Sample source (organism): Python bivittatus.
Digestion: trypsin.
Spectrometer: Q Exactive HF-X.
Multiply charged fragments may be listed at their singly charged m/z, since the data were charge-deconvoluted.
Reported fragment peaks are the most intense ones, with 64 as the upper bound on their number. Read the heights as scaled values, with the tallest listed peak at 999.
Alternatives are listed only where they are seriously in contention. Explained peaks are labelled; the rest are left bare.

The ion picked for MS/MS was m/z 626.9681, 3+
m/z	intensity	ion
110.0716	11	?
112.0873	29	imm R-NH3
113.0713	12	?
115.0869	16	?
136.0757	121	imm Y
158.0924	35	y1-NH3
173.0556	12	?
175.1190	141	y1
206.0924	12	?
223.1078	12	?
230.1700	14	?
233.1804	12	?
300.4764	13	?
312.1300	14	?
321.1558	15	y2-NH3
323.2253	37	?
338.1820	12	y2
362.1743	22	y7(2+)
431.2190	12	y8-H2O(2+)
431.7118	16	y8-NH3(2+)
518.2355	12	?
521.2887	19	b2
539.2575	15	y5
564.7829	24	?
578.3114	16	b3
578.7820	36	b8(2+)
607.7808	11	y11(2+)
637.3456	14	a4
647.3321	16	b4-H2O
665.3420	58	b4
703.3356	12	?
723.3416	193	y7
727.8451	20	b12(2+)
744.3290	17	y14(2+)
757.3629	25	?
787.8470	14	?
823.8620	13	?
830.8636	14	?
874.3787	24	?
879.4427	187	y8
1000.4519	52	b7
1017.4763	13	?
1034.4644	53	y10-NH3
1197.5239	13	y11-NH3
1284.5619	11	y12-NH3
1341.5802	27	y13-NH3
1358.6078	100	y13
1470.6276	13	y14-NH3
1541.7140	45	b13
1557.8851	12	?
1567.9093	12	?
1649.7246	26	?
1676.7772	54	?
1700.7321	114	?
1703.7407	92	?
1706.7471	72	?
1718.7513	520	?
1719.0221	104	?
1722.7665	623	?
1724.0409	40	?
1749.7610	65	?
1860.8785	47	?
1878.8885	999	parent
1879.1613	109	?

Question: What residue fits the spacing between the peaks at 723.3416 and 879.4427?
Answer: Gap: 156.1011 | Match: arginine (R) | Residue mass: 156.1011

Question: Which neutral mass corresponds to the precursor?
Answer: 1877.882 Da, calculated as (m/z − 1.00728) × 3.

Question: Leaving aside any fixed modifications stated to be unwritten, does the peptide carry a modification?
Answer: Yes, the peptide has a TMTpro tag on the N-terminus and deamidation on Q2.

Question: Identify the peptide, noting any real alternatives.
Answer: (tmtpro)-SQ(deam)GSYGDRPSGGSYR
ID confidence: confident, 99%